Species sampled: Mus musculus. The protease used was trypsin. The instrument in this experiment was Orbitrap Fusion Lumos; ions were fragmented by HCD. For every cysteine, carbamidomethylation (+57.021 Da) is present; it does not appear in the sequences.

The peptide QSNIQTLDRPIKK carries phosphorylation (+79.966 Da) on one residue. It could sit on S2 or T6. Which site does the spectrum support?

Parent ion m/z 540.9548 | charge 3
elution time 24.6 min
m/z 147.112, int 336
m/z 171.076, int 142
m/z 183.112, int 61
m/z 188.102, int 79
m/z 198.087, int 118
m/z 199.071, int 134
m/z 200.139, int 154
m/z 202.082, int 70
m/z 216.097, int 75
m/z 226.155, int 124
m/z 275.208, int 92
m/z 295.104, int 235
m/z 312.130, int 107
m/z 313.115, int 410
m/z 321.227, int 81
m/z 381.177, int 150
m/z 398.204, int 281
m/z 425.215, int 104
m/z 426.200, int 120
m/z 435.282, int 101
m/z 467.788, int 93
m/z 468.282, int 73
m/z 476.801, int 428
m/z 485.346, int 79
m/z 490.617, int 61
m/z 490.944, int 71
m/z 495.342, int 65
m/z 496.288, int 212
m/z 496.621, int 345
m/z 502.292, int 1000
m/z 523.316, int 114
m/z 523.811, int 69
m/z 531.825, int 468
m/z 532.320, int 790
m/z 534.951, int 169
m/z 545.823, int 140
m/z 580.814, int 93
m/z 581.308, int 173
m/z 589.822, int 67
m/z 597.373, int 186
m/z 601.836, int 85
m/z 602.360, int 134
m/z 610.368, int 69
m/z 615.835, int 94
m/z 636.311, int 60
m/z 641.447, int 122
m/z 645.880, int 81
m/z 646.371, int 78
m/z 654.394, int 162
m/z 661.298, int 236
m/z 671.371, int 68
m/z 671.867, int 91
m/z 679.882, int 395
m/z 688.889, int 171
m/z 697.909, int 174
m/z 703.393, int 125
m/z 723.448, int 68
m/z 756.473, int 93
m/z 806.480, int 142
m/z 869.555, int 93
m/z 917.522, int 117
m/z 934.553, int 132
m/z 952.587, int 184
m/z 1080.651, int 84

Localized to T6: QSNIQT(ph)LDRPIKK. Localization to T6 is in line with b2 at 216.097, y9++ at 589.822 and y11++ at 703.393; localization to S2 is not.

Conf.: 0.99
Marked peaks:
y8-H3PO4++	476.801
b3-NH3	313.115
y1	147.112
y10-H3PO4++	597.373
y8-H3PO4	952.587
y12-H3PO4++	697.909
y9-NH3++	581.308
b12-H3PO4++	688.889
p-H2O+++	534.951
y11-H3PO4++	654.394
b2-NH3	199.071
y11++	703.393
y5	641.447
b4-NH3	426.200
b2-H2O	198.087
b3-H2O	312.130
b4-H2O	425.215
y7++	435.282
y6	756.473
y9-H2O++	580.814
y7	869.555
y2	275.208
y9-H3PO4	1080.651
y5++	321.227
a2	188.102
y4	485.346
b2	216.097
y9++	589.822
int RPIK	495.342